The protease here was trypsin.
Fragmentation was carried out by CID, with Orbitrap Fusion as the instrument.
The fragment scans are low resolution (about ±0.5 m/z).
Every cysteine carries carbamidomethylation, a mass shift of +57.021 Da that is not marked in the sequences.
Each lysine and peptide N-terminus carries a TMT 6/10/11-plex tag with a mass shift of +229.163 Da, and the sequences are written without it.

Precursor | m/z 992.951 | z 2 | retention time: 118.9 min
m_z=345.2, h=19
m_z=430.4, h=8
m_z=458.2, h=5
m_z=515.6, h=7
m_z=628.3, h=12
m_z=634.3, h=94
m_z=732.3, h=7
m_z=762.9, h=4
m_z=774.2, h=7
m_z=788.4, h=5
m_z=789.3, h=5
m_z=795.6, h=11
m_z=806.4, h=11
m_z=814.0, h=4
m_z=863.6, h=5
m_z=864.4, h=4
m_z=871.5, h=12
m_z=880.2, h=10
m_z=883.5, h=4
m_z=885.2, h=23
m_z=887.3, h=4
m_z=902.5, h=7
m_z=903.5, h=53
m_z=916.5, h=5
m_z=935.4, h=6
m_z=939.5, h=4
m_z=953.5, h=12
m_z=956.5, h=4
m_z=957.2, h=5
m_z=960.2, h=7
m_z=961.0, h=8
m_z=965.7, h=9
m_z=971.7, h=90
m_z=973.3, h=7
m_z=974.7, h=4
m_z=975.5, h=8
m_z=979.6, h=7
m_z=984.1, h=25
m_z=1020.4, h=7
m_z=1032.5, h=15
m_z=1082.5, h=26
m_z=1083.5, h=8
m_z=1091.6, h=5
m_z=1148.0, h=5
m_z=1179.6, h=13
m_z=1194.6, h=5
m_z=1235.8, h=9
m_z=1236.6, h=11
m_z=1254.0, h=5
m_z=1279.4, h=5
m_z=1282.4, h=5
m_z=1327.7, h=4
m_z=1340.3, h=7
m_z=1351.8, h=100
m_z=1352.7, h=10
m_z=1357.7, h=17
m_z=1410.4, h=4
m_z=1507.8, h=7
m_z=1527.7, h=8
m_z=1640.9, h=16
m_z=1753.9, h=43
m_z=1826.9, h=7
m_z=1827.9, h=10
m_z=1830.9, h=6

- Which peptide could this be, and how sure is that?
  DIGICDEFGDGVMDGR
P(correct): 0.99
Alternative assignments: nothing close

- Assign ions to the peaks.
  1351.8 → b10+
634.3 → y6+
903.5 → b6+
1753.9 → b14+
1082.5 → y10+
984.1 → p-H2O++
345.2 → b1+
1357.7 → y12+
1640.9 → y15+
1032.5 → b7+
1179.6 → b8+
953.5 → y9+
628.3 → b4+
806.4 → y8+
1236.6 → b9+
1352.7 → b10+ 13C
1527.7 → y14+
430.4 → a2+
1083.5 → y10+ 13C
515.6 → b3+
1507.8 → b12+
732.3 → y7-NH3+
935.4 → y9-H2O+
458.2 → b2+
789.3 → y8-NH3+

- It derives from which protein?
  Hect e3 ubiquitin (PAPYR_1163, A0ABQ8UUA3), residues 185 to 200.

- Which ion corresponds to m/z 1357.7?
  That peak, m/z 1357.7, is y12+: the last 12 residues (CDEFGDGVMDGR), charge 1+.